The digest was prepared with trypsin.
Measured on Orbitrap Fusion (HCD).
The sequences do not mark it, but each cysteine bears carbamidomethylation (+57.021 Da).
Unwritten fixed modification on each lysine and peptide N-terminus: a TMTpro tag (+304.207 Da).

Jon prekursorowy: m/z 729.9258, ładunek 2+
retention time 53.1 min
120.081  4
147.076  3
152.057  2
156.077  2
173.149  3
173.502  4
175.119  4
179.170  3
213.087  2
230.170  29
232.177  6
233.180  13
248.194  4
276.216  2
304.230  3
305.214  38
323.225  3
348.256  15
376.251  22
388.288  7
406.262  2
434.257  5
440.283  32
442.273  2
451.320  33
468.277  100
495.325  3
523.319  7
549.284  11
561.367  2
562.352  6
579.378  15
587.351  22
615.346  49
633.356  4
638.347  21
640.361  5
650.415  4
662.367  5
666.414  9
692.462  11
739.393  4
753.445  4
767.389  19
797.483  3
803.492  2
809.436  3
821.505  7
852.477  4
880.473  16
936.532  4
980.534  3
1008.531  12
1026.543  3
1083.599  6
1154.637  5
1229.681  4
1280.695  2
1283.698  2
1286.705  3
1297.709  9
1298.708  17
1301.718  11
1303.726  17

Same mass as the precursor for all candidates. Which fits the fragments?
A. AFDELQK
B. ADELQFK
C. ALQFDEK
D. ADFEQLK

Option A, AFDELQK.

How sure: 99%
Ions assigned:
- imm F, 120.081
- whole tag, 305.214
- a1, 348.256
- b1, 376.251
- y1, 451.320
- a2, 495.325
- b2, 523.319
- y2-H2O, 561.367
- y2-NH3, 562.352
- y2, 579.378
- b3, 638.347
- y3, 692.462
- a4, 739.393
- b4, 767.389
- y4-H2O, 803.492
- y4, 821.505
- a5, 852.477
- b5, 880.473
- y5, 936.532
- a6, 980.534
- b6, 1008.531
- y6, 1083.599